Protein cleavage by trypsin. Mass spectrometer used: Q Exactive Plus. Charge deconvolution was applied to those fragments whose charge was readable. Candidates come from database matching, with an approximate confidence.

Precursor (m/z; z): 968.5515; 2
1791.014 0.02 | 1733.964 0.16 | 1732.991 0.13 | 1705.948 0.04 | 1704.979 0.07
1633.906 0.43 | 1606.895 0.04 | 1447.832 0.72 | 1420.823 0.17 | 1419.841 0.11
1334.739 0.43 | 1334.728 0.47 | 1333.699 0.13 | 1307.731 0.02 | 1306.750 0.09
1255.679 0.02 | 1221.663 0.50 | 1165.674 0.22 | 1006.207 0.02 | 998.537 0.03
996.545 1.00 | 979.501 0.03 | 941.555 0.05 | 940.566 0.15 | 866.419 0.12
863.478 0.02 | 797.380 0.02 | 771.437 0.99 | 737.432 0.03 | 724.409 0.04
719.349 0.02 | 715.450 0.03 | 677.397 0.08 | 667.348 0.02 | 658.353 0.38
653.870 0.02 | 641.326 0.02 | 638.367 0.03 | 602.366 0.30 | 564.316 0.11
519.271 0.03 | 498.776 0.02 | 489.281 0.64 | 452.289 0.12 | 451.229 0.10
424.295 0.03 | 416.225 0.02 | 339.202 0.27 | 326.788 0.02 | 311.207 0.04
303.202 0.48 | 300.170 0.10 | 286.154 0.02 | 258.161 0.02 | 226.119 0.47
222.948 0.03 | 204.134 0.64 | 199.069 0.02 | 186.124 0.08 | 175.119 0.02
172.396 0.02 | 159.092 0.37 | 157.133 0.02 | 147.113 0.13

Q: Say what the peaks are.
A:
147.113  y1 +K
204.134  y2 +G
303.202  y3 +V
489.281  y4 +W
602.366  y5 +I
715.450  y6 +I
940.566  y8 +PQ
1165.674  y10 +PQ
416.225  b4
658.353  b6 +LE
771.437  b7 +I
996.545  b9 +PQ
498.776  b9++
1221.663  b11 +PQ
1334.739  b12 +I
1447.832  b13 +I
1633.906  b14 +W
186.124  y2-H2O
641.326  b6-NH3
1306.750  a12
1419.841  a13
226.119  internal PQ
258.161  internal WV-CO
286.154  internal WV
300.170  internal IW
339.202  internal IPQ
451.229  internal PQPQ
452.289  internal PQII
564.316  internal PQPQI
638.367  internal PQIIW
677.397  internal PQPQII
737.432  internal PQIIWV
159.092  imm W

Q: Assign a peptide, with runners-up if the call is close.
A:
1. ATSRLEIPQPQIIWVGK (confidence 0.99)

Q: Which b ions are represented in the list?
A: b4, b6, b7, b9, b11, b12, b13 and b14.